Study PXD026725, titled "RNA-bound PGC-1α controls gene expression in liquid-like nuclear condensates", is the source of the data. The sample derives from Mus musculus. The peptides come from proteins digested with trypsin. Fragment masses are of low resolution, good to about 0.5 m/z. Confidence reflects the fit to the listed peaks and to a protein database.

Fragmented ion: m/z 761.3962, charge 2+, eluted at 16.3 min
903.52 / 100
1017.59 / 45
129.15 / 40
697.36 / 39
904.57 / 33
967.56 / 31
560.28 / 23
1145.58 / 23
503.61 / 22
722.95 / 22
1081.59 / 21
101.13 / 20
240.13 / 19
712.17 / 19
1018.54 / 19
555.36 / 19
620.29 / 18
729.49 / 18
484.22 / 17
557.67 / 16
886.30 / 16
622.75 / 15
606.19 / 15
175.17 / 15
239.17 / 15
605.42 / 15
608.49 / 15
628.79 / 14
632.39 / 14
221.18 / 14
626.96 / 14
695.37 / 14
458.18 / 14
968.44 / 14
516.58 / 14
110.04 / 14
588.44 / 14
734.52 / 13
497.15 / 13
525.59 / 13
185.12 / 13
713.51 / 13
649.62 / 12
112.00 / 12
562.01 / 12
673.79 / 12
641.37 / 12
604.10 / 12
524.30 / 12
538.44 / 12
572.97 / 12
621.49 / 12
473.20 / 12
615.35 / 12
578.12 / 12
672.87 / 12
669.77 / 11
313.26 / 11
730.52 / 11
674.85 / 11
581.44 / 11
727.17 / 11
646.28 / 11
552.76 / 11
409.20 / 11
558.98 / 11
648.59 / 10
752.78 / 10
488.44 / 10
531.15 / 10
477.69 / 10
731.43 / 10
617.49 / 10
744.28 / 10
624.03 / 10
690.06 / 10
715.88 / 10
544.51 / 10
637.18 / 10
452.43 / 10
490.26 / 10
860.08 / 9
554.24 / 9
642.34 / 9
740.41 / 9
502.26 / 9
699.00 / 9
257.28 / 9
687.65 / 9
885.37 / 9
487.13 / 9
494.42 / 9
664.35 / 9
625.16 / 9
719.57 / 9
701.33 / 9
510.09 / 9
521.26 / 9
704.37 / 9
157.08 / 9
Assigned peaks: 175.17 = y1; 560.28 = y4; 967.56 = y7; 1081.59 = y8; 185.12 = b2; 313.26 = b3; 555.36 = b5; 538.44 = b5-NH3; 157.08 = a2 or y1-H2O; 968.44 = y7 iso1
Peptide call: LAQKNPM(+15.99)YQKER
Estimated confidence: very likely
PTMs: oxidation on M7 | Matched intensity: 11% | Bonds covered: 6 of 11 | From protein: Splicing factor, proline- and glutamine-rich (Sfpq, Q8VIJ6) | Location: 455-466 | Neutral mass: 1520.778 Da | Residues whose order the peaks leave open: L1-A2, P6-Y8, Q9-E11